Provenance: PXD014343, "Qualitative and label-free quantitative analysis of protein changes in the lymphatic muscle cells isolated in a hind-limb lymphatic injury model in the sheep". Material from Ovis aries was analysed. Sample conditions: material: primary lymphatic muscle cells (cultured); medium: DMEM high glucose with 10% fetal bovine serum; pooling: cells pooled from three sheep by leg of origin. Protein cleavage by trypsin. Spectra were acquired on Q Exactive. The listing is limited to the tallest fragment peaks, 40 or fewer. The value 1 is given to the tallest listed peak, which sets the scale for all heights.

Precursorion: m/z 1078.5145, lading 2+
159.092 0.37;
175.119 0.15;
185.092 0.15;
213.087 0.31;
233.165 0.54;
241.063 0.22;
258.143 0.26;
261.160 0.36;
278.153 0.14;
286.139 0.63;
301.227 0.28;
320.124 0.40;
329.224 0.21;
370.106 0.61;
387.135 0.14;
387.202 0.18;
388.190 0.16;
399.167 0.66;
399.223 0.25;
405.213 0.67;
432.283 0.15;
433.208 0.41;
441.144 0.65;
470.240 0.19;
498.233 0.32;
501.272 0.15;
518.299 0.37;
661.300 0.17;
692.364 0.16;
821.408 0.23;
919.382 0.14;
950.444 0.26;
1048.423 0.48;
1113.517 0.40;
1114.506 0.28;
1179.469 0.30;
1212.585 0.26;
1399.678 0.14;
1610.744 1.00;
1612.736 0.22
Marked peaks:
mz,ion
159.09,W immonium
233.17,a2+
261.16,b2+
286.14,int N[Deamidated]GI
320.12,int FN[Deamidated]G
399.17,int PDW
405.21,a4+
432.28,y4+
433.21,b4+
498.23,int PDWV
661.30,int PDWVY
692.36,y6+
821.41,y7+
950.44,y8+
1113.52,y9+
1212.59,y10+
1610.74,y13+
Top candidate: IFN[Deamidated]GIPDWVYEEEMLATK (confidence 0.98)
Precursor error: -1.8 ppm
Cleavages seen: 9 of 17
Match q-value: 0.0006